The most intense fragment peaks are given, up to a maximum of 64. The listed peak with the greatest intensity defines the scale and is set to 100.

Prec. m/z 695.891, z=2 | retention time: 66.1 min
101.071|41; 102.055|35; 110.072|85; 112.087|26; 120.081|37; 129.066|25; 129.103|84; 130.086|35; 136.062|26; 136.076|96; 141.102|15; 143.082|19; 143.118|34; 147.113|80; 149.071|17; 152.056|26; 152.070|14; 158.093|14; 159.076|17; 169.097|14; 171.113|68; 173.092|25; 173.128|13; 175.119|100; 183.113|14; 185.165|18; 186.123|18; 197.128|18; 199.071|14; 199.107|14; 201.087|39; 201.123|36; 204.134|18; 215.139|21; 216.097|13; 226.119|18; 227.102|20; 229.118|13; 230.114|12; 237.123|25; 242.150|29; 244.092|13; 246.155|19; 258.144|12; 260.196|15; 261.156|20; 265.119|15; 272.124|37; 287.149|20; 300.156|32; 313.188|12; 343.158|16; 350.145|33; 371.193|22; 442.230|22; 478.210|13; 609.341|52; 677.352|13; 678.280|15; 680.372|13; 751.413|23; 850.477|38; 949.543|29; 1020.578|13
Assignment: VAEAAVVAAPHDIK
Confidence in the match: 99%
Modifications: none
Calculated mass: 1389.7616 Da
Intensity explained: 44%
Bond coverage: 10 of 13
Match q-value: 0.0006
Annotation:
101.071|41 none; 102.055|35 immonium E; 110.072|85 immonium H; 112.087|26 none; 120.081|37 none; 129.066|25 none; 129.103|84 y1-H2O+; 130.086|35 y1-NH3+; 136.062|26 none; 136.076|96 none; 141.102|15 none; 143.082|19 none; 143.118|34 a2+; 147.113|80 y1+; 149.071|17 none; 152.056|26 none; 152.070|14 none; 158.093|14 none; 159.076|17 none; 169.097|14 none; 171.113|68 b2+; 173.092|25 none; 173.128|13 none; 175.119|100 none; 183.113|14 none; 185.165|18 none; 186.123|18 none; 197.128|18 none; 199.071|14 none; 199.107|14 none; 201.087|39 none; 201.123|36 none; 204.134|18 none; 215.139|21 none; 216.097|13 none; 226.119|18 none; 227.102|20 none; 229.118|13 none; 230.114|12 none; 237.123|25 none; 242.150|29 internal-AAV; 244.092|13 none; 246.155|19 none; 258.144|12 none; 260.196|15 y2+; 261.156|20 none; 265.119|15 none; 272.124|37 internal-AEA; 287.149|20 none; 300.156|32 b3+; 313.188|12 none; 343.158|16 none; 350.145|33 internal-PHD; 371.193|22 b4+; 442.230|22 b5+; 478.210|13 none; 609.341|52 y5+; 677.352|13 none; 678.280|15 none; 680.372|13 y6+; 751.413|23 y7+; 850.477|38 y8+; 949.543|29 y9+; 1020.578|13 y10+

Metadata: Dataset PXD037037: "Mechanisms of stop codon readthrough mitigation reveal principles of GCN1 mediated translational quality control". Species in the dataset: Caenorhabditis elegans and Homo sapiens. Proteolytic enzyme: trypsin. Tandem mass spectra were obtained on Q Exactive HF by means of HCD fragmentation.